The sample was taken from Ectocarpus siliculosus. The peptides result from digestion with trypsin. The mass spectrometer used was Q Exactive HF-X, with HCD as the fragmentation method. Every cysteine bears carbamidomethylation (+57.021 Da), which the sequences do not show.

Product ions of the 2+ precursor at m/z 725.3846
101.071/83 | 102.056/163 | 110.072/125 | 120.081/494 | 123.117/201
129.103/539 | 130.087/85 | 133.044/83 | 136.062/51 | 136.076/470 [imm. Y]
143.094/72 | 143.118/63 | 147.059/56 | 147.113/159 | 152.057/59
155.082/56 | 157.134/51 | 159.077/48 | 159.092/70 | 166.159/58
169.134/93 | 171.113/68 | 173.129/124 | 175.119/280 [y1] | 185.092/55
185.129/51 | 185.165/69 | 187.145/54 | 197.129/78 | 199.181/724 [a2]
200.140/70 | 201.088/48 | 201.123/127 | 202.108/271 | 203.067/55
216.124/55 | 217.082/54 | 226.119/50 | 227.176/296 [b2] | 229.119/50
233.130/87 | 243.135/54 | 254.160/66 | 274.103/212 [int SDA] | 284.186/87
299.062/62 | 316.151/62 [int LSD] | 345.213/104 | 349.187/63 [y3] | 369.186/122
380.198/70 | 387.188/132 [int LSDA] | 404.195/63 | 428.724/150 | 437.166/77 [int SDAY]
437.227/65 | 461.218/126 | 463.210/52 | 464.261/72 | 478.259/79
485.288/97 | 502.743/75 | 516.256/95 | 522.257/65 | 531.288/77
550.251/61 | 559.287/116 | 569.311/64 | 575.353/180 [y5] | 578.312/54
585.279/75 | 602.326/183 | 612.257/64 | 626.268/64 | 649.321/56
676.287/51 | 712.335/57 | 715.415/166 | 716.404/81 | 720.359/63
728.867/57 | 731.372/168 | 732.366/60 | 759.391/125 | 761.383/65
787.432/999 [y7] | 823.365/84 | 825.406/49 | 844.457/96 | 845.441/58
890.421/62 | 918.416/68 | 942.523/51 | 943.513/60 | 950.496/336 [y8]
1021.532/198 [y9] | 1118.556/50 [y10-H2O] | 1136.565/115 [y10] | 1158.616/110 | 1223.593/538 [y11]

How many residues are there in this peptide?
A total of 13 residues.

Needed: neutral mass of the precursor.
Neutral mass = 2 × (m/z − 1.00728) = 1448.755 Da.

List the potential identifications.
LLSDAYPDILSSR - 99%

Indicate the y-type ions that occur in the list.
y1, y3, y5, y7, y8, y9, y10 and y11.

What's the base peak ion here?
For m/z 787.432, the assignment is y7: the last 7 residues (PDILSSR), charge 1+.